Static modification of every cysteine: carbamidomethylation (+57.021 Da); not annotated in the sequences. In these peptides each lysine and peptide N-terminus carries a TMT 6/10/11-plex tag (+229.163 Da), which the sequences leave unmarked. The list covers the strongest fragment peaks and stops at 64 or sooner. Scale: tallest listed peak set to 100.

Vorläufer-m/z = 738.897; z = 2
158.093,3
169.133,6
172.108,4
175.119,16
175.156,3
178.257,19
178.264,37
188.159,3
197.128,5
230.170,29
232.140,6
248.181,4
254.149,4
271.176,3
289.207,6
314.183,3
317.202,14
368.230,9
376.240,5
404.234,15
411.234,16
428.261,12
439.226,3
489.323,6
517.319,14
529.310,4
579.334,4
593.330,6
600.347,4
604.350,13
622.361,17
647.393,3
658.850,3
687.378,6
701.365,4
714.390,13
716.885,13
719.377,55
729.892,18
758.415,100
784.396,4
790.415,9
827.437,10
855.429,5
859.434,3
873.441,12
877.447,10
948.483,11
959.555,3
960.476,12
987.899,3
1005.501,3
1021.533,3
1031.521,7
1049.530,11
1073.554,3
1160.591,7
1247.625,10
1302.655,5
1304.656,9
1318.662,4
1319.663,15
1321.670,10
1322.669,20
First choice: SSLSN[+0.9840]ASATPVGR, probability 99%
Mods: deamidation on N5
Calculated monoisotopic mass: 1475.7783 Da
Intensity explained: 66%
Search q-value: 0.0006
Fragment assignments:
| m/z | ion |
|---|---|
| 158.093 | y1-NH3 |
| 169.133 | PV-CO internal |
| 175.119 | y1 |
| 197.128 | PV internal |
| 230.170 | intact tag |
| 232.140 | y2 |
| 254.149 | PVG internal |
| 289.207 | a1 |
| 314.183 | y3-NH3 |
| 317.202 | b1 |
| 376.240 | a2 |
| 404.234 | b2 |
| 411.234 | y4-NH3 |
| 428.261 | y4 |
| 489.323 | a3 |
| 517.319 | b3 |
| 529.310 | y5 |
| 600.347 | y6 |
| 604.350 | b4 |
| 687.378 | y7 |
| 701.365 | b5-H2O |
| 719.377 | b5 |
| 729.892 | prec-H2O(2+) |
| 758.415 | y8 |
| 790.415 | b6 |
| 855.429 | y9-H2O |
| 859.434 | b7-H2O |
| 873.441 | y9 |
| 877.447 | b7 |
| 948.483 | b8 |
| 960.476 | y10 |
| 1021.533 | a9 |
| 1031.521 | b9-H2O |
| 1049.530 | b9 |
| 1073.554 | y11 |
| 1160.591 | y12 |

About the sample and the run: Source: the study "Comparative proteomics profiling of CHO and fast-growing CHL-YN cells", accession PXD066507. Sample source (organism): Cricetulus griseus. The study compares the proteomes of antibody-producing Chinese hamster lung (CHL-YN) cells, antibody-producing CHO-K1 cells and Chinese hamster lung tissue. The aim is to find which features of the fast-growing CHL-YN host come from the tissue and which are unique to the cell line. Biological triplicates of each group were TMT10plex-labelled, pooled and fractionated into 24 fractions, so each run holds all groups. Sample conditions: tmt channels: CHO-K1-IgG cells, CHL-YN-IgG cells, lung tissue (triplicates); fraction: 23. The digesting enzyme was trypsin. Instrument: Orbitrap Fusion Lumos, HCD.